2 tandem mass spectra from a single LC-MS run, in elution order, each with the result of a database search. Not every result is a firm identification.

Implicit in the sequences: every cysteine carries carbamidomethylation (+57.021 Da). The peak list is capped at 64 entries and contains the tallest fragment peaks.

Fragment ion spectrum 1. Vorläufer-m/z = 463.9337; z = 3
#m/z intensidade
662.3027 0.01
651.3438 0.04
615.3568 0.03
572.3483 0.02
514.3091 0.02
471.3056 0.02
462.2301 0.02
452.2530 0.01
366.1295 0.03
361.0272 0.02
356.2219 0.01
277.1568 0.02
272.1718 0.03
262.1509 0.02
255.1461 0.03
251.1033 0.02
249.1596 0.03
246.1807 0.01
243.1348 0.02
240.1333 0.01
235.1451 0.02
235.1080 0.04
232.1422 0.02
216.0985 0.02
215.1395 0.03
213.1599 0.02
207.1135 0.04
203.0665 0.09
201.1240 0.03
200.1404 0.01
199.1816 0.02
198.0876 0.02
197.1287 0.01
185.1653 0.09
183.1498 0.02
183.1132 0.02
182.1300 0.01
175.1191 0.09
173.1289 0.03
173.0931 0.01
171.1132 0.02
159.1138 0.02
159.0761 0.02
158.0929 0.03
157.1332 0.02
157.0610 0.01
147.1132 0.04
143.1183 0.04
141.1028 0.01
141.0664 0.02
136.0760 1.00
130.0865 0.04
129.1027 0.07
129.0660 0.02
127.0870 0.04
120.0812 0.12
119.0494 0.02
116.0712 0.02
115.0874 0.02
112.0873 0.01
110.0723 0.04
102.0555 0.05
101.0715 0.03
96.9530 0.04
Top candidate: unknown

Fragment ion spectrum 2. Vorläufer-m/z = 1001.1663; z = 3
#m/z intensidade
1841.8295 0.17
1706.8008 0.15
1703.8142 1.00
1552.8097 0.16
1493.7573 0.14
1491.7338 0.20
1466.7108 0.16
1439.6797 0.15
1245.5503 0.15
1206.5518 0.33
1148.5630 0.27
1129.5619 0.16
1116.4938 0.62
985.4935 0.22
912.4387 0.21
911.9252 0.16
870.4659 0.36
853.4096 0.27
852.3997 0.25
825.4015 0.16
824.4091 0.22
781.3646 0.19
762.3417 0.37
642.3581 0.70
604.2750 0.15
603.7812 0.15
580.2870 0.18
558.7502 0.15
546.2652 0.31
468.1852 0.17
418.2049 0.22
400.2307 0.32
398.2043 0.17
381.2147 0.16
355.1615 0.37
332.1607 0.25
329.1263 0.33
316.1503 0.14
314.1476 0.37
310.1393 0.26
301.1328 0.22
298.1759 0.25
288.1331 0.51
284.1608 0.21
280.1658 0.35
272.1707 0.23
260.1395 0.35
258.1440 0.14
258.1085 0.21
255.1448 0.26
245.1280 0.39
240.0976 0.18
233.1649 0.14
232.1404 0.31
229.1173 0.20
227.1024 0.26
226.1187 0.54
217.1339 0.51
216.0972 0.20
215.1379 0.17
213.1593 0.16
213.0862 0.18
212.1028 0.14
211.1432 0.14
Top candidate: FPSLTSLTTAAAHPDTELYDIDIEQPR
Match probability: 90%
Alternative assignments: none close
Error: +1.8 ppm
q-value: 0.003
Assigned peaks: 272.1707 y2 | 400.2307 y3 | 642.3581 y5 | 870.4659 y7 | 985.4935 y8 | 1148.5630 y9 | 1491.7338 y12 | 1703.8142 y14 | 852.3997 y14++ | 245.1280 b2 | 332.1607 b3 | 255.1448 y2-NH3 | 911.9252 y15-H2O++ | 912.4387 y15-NH3++ | 314.1476 b3-H2O | 217.1339 a2 | 280.1658 int PSL-H2O | 298.1759 int PSL | 355.1615 int EQP

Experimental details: Proteolysis: trypsin. Peptide fragmentation: HCD.